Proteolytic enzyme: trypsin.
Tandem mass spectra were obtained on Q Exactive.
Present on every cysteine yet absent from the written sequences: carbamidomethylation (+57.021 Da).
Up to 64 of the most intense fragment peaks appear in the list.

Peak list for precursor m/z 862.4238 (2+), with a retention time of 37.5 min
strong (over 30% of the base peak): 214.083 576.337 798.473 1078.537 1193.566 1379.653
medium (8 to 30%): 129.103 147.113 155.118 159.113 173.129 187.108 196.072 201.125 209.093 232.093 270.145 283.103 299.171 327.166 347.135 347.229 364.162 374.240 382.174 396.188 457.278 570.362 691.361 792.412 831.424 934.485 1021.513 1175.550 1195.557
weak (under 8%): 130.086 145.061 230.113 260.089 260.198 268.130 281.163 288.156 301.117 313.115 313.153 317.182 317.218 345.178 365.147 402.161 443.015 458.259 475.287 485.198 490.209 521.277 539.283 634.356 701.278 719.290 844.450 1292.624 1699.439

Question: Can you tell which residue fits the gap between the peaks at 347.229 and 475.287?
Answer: Measured gap 128.058 versus residue mass 128.059: a match to glutamine (Q).

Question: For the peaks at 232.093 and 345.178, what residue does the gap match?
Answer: Spacing 113.085 -> leucine or isoleucine (L/I), residue mass 113.084.

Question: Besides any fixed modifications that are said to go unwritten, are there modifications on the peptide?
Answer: Yes, deamidation on N7.

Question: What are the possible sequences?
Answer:
#1 GSSISVN[+0.9840]GSAATDTQSLK	0.99

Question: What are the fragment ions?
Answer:
mz,ion
1193.566,y12
214.083,b3-H2O
576.337,y5
1078.537,y11
1379.653,y14
173.129,internal-SI-CO
159.113,internal-SV-CO
792.412,y7
129.103,y1-H2O
147.113,y1
457.278,y4-H2O
691.361,y6
347.229,y3
232.093,b3
270.145,internal-SSI-H2O
934.485,y9
1175.550,y12-H2O
327.166,b4-H2O
187.108,internal-SV
201.125,internal-SI
1021.513,y10
317.182,a4
1292.624,y13
260.198,y2
130.086,y1-NH3
230.113,internal-TQ
145.061,b2
475.287,y4
288.156,internal-SSI
345.178,b4
260.089,internal-N[+0.9840]GS
458.259,y4-NH3

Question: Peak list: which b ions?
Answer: b2, b3 and b4.

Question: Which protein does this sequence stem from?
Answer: Outer membrane protein assembly factor BamA (bamA, A0AAE6IUM7, Treponema phagedenis), residues 466 to 483.

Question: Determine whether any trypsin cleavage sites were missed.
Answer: There are none.

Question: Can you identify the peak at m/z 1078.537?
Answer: That's y11 at m/z 1078.537, in other words the last 11 residues (GSAATDTQSLK), charge 1+.